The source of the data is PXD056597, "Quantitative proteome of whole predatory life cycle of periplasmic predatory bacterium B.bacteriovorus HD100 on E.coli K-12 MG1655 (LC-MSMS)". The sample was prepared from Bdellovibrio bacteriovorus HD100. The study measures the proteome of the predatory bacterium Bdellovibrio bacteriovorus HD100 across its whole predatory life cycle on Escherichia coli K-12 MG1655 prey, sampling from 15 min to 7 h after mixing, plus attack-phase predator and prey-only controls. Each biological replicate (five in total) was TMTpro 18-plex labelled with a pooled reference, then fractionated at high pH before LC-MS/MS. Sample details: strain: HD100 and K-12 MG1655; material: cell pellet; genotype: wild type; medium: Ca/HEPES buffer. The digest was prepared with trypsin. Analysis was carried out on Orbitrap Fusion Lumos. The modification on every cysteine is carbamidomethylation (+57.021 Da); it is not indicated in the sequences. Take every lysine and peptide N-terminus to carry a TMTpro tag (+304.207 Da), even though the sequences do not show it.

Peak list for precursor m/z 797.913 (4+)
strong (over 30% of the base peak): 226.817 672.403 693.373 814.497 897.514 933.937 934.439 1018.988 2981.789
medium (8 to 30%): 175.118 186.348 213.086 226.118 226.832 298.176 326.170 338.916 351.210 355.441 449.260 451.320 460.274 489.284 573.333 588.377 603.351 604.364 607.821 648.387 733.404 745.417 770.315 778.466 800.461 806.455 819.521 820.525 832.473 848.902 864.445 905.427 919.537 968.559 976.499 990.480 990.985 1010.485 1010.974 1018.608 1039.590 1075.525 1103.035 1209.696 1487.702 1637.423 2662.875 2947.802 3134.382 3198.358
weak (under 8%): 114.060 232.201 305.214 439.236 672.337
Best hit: LAEDMVETMYHANGIGLAAPQVGELVR
Match probability: 0.98
PTMs: only the fixed ones
Intensity explained: 48%
Cleavages seen: 14 of 26
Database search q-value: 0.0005
Source protein: Peptide deformylase (def, Q6MJL6)
Precursor neutral mass: 3187.623 Da
Order not shown by the fragments: L1-D4, V6-Y10, H11-N13, G23-V26
Peak annotations: 897.51 [y8+] | 1018.99 [b16++] | 934.44 [b14++ isotope] | 933.94 [b14++] | 672.40 [y6+] | 733.40 [b4+] | 864.45 [b5+] | 573.33 [y5+] | 449.26 [y8++] | 800.46 [y7+] | 990.99 [b15++ isotope] | 968.56 [y9+] | 905.43 [b13++] | 226.12 [PQ internal] | 1010.49 [b16-NH3++] | 1039.59 [y10+] | 990.48 [b15++] | 1209.70 [y12+] | 175.12 [y1+] | 1487.70 [b10+] | 1075.53 [b17++] | 305.21 [tag ion]